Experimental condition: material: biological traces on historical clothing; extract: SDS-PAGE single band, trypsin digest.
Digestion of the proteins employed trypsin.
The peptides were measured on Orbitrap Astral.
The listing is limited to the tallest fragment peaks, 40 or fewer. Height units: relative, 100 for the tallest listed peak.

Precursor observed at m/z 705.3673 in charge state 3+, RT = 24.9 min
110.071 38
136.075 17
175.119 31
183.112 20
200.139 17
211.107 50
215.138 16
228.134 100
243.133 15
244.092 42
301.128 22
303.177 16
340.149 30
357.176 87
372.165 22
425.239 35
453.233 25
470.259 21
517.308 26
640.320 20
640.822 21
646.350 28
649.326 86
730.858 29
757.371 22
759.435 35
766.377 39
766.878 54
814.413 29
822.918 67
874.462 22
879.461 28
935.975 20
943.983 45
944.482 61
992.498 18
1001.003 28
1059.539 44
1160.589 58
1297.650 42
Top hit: LNELLAYHTGQDLETIQR
P(correct): 0.99
Modifications: none; Formula: C92H148N26O31; Calculated mass: 2113.0804 Da; Mass error: -0.1 ppm; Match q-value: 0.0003; Neutral mass: 2113.080 Da; Residues the ladder does not order: G10-Q11, T15-I16
Fragment matches: {"H immonium": 110.071, "Y immonium": 136.075, "y1": 175.119, "a2": 200.139, "b2-NH3": 211.107, "int(TI)": 215.138, "b2": 228.134, "int(EL)": 243.133, "int(NE)": 244.092, "int(YH)": 301.128, "y2": 303.177, "b3-NH3": 340.149, "b3": 357.176, "int(AYH)": 372.165, "b4-NH3": 453.233, "b4": 470.259, "y4": 517.308, "y11-H2O 2+": 640.320, "y11-H2O 2+ isotope": 640.822, "y5": 646.350, "y11 2+": 649.326, "y12 2+": 730.858, "y13-H2O 2+": 757.371, "y6": 759.435, "y13 2+": 766.377, "y13 2+ isotope": 766.878, "y14-NH3 2+": 814.413, "y14 2+": 822.918, "y7": 874.462, "y15 2+": 879.461, "y16 2+": 943.983, "y16 2+ isotope": 944.482, "y17-NH3 2+": 992.498, "y17 2+": 1001.003, "y9": 1059.539, "y10": 1160.589, "y11": 1297.650}